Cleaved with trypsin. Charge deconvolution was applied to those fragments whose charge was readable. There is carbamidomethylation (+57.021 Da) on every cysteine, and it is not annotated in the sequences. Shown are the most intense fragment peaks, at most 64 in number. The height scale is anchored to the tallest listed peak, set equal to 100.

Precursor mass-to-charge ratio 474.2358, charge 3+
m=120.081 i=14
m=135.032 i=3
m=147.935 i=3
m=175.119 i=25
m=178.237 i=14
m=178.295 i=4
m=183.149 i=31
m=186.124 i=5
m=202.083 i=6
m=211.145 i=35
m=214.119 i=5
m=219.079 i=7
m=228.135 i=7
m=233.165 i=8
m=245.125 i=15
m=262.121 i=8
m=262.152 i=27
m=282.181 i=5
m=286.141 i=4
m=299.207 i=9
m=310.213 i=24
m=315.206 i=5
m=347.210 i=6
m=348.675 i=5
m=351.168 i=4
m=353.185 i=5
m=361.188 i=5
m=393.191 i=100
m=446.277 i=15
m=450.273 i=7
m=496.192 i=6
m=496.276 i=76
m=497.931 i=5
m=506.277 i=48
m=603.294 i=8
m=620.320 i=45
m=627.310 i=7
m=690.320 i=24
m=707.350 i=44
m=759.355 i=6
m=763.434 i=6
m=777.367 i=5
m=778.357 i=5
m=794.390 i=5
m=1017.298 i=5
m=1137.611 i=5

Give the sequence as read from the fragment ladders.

Precursor record: m/z 474.2358 | charge 3+ | neutral mass 1419.686 Da.

Beginning at water plus a proton (19.018), read the y ions from the C-terminus:
y1 175.119: +156.101 = R
y2 262.152: +87.033 = S
y3 393.191: +131.039 = M
y4 506.277: +113.086 = L/I
y5 620.320: +114.043 = N
y6 707.350: +87.030 = S
y7 794.390: +87.040 = S
Remainder from the last y ion to MH+: 626.30 = an unread stretch

b-ion ladder, read starting at the N-terminus, from a single proton (1.007):
b2 211.145: +210.138 = possibly L/I + P (order not shown)
b3 310.213: +99.068 = V
b 496.276: +186.063 = possibly W, or A + D, or E + G (order not shown)

Joining the ladders at b 496.276 and y 794.390: 131.03 = M

These singly charged ions give only part of the sequence: <210.138>V<186.063>MSSNLMSR. L stands for leucine or isoleucine, which have the same mass.

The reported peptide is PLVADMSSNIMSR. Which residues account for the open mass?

Gap 210.138 -> PL (210.137)
Gap 186.063 -> AD (186.064)
Peptide mass: 1419.685 Da (calculated).

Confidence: confident
Interpreted peaks: 175.119 y1, 262.152 y2, 393.191 y3, 506.277 y4, 620.320 y5, 707.350 y6, 794.390 y7, 211.145 b2, 310.213 b3, 496.276 b5, 245.125 y2-NH3, 603.294 y5-NH3, 690.320 y6-NH3, 183.149 a2, 202.083 int. SN, 219.079 int. MS, 228.135 int. NI, 286.141 int. VAD